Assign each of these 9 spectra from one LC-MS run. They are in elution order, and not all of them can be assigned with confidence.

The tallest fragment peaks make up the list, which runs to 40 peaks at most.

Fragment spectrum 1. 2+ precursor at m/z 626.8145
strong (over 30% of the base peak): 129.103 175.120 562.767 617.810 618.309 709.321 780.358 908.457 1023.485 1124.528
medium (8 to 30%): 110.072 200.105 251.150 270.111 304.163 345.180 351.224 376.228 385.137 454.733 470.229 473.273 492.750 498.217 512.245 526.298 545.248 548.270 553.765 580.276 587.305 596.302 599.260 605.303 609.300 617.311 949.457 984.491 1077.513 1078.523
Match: KTDKAEFEER
Certainty: 99%
Annotated peaks: 175.120 [y1]; 304.163 [y2]; 580.276 [y4]; 709.321 [y5]; 780.358 [y6]; 908.457 [y7]; 454.733 [y7^2]; 1023.485 [y8]; 512.245 [y8^2]; 1124.528 [y9]; 562.767 [y9^2]; 345.180 [b3]; 473.273 [b4]; 949.457 [b8]; 1078.523 [b9]; 553.765 [y9-18^2]; 526.298 [b5-18]; 617.810 [precursor-18^2]; 618.309 [precursor-17^2]

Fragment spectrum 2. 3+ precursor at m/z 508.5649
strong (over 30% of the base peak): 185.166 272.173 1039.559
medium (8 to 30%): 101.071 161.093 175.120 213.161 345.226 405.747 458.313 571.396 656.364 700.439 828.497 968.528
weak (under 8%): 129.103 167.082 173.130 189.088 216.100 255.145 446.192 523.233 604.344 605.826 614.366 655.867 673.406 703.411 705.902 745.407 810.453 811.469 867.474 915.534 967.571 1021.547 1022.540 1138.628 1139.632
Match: EMTVEEATHDSFK
Certainty: 60%
Annotated peaks: 129.103 [y1-18]; 523.233 [y9-18^2]
Probable co-eluting peptide: TSQEIIGLR/2 at m/z 508.80, with 175.120 [y1]; 189.088 [b2]; 345.226 [y3]; 446.192 [b4]; 571.396 [y5]; 700.439 [y6]; 828.497 [y7]

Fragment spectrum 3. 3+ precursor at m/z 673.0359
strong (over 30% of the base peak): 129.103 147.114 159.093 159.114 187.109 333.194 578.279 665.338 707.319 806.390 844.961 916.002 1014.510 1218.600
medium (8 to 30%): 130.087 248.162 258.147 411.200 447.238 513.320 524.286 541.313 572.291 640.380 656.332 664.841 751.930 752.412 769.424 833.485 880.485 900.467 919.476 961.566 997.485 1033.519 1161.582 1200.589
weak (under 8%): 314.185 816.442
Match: SVAAGEDLEAIKAKSEAVTK
Certainty: 90%
Annotated peaks: 147.114 [y1]; 248.162 [y2]; 833.485 [y8]; 961.566 [y9]; 751.930 [y14^2]; 844.961 [y16^2]; 880.485 [y17^2]; 916.002 [y18^2]; 187.109 [b2]; 258.147 [b3]; 129.103 [y1-18]; 130.087 [y1-17]; 159.114 [a2]
Probable co-eluting peptide: KGQNIVEMNWK/2 at m/z 673.85, with 314.185 [b3]; 333.194 [y2]; 447.238 [y3]; 541.313 [b5]; 578.279 [y4]; 640.380 [b6]; 707.319 [y5]; 769.424 [b7]; 806.390 [y6]; 900.467 [b8]; 919.476 [y7]; 1014.510 [b9]; 1033.519 [y8]; 1161.582 [y9]; 1200.589 [b10]; 1218.600 [y10]

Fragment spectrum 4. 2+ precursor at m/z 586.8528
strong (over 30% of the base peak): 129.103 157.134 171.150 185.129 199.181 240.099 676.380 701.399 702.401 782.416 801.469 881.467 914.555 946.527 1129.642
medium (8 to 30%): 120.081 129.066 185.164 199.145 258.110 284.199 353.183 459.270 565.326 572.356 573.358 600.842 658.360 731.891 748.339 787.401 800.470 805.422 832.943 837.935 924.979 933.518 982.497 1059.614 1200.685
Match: ILGEGQLTLTK
Certainty: 90%
Annotated peaks: 946.527 [y9]; 1059.614 [y10]; 284.199 [b3]; 129.103 [y1-18]; 199.181 [a2]

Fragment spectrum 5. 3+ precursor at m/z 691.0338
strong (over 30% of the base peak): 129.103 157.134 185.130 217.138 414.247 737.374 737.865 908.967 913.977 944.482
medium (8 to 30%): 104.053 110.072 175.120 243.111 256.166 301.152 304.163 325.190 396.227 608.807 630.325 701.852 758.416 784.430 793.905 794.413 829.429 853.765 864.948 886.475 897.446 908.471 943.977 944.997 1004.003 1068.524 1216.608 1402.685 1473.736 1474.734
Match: ALASAALAWGSWQKTDPAAR
Certainty: 99%
Annotated peaks: 175.120 [y1]; 414.247 [y4]; 630.325 [y6]; 758.416 [y7]; 886.475 [y8]; 1216.608 [y11]; 608.807 [y11^2]; 1402.685 [y12]; 701.852 [y12^2]; 1473.736 [y13]; 737.374 [y13^2]; 793.905 [y14^2]; 864.948 [y16^2]; 908.471 [y17^2]; 943.977 [y18^2]; 185.130 [b2]; 256.166 [b3]; 829.429 [b16^2]; 325.190 [b4-18]; 396.227 [b5-18]; 157.134 [a2]; 301.152 [ASAA internal]; 794.413 [y14^2 isotope]; 908.967 [y17^2 isotope]; 944.482 [y18^2 isotope]; 1474.734 [y13 isotope]

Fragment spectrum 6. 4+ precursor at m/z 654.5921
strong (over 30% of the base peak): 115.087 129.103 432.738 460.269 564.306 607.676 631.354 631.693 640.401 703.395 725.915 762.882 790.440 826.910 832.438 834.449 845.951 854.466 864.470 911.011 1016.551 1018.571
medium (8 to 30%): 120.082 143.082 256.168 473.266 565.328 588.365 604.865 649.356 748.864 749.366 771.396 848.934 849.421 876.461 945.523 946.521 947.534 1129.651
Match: VGAIREALDEHGFEQVPIMAYAAK
Certainty: 60%
Annotated peaks: 864.470 [y8]; 432.738 [y8^2]; 762.882 [b14^2]; 826.910 [b15^2]; 946.521 [y9-17]; 129.103 [a2]; 120.082 [Imm-F]
Probable co-eluting peptide: AALQEHALLALEDKVWR/3 at m/z 655.04, with 143.082 [b2]; 256.168 [b3]; 460.269 [y3]; 588.365 [y4]; 834.449 [b8]; 947.534 [b9]; 1016.551 [y8]; 1018.571 [b10]

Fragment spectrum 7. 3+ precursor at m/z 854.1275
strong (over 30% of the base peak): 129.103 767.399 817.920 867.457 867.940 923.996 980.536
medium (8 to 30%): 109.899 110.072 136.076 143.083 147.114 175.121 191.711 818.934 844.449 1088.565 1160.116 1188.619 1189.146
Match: ALGPDFLLVTPGIRPPGSAPDDQAR
Certainty: 90%
Annotated peaks: 175.121 [y1]; 767.399 [y15^2]; 817.920 [y16^2]; 867.457 [y17^2]; 923.996 [y18^2]; 980.536 [y19^2]; 1160.116 [y22^2]; 1188.619 [y23^2]

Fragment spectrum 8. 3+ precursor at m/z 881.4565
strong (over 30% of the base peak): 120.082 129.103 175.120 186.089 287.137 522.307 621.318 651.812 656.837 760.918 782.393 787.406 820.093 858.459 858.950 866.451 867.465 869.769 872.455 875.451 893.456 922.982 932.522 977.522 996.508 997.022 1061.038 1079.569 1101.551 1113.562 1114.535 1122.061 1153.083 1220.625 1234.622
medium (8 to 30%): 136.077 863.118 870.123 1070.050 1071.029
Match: GQTLSFFEPDRERFPALELAYR
Certainty: 90%
Annotated peaks: 175.120 [y1]; 522.307 [y4]; 932.522 [y8]; 760.918 [y12^2]; 1122.061 [y18^2]; 186.089 [b2]; 287.137 [b3]; 782.393 [b13^2]; 996.508 [b17^2]; 1061.038 [b18^2]; 1153.083 [b20^2]; 1234.622 [b21^2]; 858.459 [y14-17^2]; 922.982 [y15-17^2]; 1070.050 [y17-17^2]; 1113.562 [y18-17^2]; 1220.625 [y20-17^2]; 875.451 [precursor-18^3]; 120.082 [Imm-F]; 136.077 [Imm-Y]

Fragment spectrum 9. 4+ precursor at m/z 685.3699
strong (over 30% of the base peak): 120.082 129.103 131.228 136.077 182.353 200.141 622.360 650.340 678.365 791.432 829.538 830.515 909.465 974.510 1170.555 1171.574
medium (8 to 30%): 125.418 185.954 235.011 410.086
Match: LAHGIDALPASLEEALTELSKDSVMK
Certainty: 60%
Annotated peaks: 974.510 [y18^2]; 678.365 [b7]; 791.432 [b8]; 129.103 [y1-18]

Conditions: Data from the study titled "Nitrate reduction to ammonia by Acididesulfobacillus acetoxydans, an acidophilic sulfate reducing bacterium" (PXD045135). The sample was obtained from Acididesulfobacillus acetoxydans. Experimental condition: strain: DSM 29876; material: cells; medium: anoxic basal medium with glycerol and yeast extract; time: mid-exponential phase; treatment: nitrate as electron acceptor (20 mM nitrate). Protein cleavage by trypsin. Which instrument and fragmentation? Orbitrap Exploris 480 and HCD.